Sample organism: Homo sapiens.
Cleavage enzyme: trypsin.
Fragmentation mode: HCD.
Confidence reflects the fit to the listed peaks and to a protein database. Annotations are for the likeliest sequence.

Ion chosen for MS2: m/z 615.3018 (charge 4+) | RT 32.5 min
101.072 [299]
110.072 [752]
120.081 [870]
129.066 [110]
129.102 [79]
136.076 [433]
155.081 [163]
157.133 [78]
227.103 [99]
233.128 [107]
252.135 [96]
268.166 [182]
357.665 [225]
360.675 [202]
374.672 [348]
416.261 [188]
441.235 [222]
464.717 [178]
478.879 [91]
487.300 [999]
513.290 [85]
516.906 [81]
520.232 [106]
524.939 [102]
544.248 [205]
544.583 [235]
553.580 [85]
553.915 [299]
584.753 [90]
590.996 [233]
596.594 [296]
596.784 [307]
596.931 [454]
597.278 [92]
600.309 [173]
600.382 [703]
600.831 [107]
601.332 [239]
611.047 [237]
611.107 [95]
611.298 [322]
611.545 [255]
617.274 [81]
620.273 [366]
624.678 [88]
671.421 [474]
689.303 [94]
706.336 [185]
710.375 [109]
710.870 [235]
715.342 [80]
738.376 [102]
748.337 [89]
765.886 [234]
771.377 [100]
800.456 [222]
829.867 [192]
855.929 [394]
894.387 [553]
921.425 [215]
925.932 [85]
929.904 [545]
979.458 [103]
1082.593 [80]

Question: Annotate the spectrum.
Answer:
101.072: imm(Q)
110.072: imm(H)
120.081: imm(F)
136.076: imm(Y)
155.081: int. GP
374.672: b5++
416.261: y3
441.235: b3
487.300: y4
513.290: y9++
520.232: b7++
553.580: b13+++
584.753: b8++
596.594: b14+++
596.931: b14+++ isotope
600.382: y5
611.047: precursor-NH3++++
611.298: precursor-NH3++++ isotope
611.545: precursor-NH3++++ 2nd isotope
620.273: b9++
671.421: y6
710.375: y13++
748.337: b5
765.886: y14-NH3++
800.456: y7
829.867: b13++
855.929: y15++
894.387: b14++
929.904: b15++
1082.593: y10

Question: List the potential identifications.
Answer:
#1 FRHFC[+57.0215]YQEAHGPQEALAQLR [firm, 99%]